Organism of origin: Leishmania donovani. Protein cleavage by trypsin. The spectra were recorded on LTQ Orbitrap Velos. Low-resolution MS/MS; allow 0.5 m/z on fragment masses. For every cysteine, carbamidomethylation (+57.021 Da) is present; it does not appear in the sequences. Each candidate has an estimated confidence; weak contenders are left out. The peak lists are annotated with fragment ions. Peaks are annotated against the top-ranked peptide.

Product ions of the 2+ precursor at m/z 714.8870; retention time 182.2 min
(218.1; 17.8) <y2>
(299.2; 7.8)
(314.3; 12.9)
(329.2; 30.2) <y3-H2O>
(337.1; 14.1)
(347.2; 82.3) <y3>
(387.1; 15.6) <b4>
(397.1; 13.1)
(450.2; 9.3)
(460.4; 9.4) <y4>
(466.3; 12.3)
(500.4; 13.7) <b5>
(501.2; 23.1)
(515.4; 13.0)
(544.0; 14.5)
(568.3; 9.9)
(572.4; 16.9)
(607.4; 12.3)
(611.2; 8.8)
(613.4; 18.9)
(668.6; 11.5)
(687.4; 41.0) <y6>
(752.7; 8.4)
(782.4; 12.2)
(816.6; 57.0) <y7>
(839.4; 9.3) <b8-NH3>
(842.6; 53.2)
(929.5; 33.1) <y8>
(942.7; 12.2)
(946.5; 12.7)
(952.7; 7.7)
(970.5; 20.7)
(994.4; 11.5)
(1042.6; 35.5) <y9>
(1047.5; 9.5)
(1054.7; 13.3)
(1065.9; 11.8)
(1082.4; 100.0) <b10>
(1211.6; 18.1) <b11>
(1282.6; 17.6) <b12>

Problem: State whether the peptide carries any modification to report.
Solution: Negative.

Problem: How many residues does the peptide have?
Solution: Residue count: 13.

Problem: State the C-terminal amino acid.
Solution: Residue: lysine (K).

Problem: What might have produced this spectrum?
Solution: DAAEILENILEAK
How sure: very high
Could also be: -

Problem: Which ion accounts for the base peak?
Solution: mz=1082.4; ion=b10; description=the first 10 residues (DAAEILENIL), charge 1+

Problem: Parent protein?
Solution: Soluble NSF attachment protein, SNAP, putative (LdCL_020008200, A0A3S5H4Z6), residues 373 to 385 (other genes whose proteins hold it: 4).

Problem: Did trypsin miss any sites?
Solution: Count: 0.

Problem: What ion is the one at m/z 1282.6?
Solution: Assignment for m/z 1282.6: b12, i.e. the first 12 residues (DAAEILENILEA), charge 1+.